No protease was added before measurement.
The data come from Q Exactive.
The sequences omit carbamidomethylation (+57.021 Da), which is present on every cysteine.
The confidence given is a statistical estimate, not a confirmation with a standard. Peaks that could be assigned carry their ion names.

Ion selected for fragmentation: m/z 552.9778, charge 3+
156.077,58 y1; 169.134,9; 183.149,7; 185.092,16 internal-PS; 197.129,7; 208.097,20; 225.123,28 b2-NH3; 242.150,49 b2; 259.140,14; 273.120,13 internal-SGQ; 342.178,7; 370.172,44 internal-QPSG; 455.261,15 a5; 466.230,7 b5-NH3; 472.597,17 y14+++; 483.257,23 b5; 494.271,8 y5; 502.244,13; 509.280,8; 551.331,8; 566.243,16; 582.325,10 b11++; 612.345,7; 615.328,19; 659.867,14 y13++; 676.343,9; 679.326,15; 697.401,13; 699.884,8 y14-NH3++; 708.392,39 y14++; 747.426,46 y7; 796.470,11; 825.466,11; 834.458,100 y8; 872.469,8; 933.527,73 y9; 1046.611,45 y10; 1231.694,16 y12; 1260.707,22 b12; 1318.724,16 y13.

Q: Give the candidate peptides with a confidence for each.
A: {"LQPSGQLVSPRPAGLH": 0.99}